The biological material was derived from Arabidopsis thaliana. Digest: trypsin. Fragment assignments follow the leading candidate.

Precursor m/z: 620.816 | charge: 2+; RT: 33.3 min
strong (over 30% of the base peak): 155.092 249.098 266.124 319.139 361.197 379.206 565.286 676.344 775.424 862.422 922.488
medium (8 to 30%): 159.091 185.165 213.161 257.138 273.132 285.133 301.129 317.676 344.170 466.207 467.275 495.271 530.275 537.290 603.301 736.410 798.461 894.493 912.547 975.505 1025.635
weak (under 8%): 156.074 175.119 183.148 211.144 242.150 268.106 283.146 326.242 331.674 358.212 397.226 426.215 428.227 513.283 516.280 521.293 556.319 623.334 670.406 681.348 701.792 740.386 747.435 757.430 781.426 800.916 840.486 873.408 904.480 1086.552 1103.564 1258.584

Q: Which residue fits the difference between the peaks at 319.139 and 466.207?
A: Taking the difference yields 147.068, in agreement with phenylalanine (F), residue mass 147.068.

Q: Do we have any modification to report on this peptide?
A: No, none to report.

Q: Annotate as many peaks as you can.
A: 319.139 = y2 +HY, 466.207 = y3 +F, 676.344 = y5 +PL, 862.422 = y6 +W, 975.505 = y7 +L, 1103.564 = y8 +Q, 266.124 = b2 +HQ, 379.206 = b3 +L, 565.286 = b4 +W, 283.146 = b4 2+, 331.674 = b5 2+ +P, 775.424 = b6 +L, 922.488 = b7 +F, 530.275 = b8 2+ +H, 301.129 = y2-H2O, 249.098 = b2-NH3, 361.197 = b3-H2O, 904.480 = b7-H2O, 537.290 = a4, 894.493 = a7, 183.148 = int. PL-CO, 211.144 = int. PL, 242.150 = int. QL, 257.138 = int. FH-CO, 285.133 = int. FH, 358.212 = int. PLF, 428.227 = int. QLW, 495.271 = int. PLFH, 159.091 = imm(W)

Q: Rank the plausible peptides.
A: HQLWPLFHY
Confidence: 99%
Close rivals: none found

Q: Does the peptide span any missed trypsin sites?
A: None were missed.

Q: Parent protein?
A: Probable alpha,alpha-trehalose-phosphate synthase [UDP-forming] 8 (TPS8, Q0WUI9), residues 150 to 158; the same sequence is also encoded elsewhere (other genes: 3).

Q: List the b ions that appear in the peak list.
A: b2, b3, b4, b5, b6, b7 and b8.

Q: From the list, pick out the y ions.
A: y2, y3, y5, y6, y7 and y8.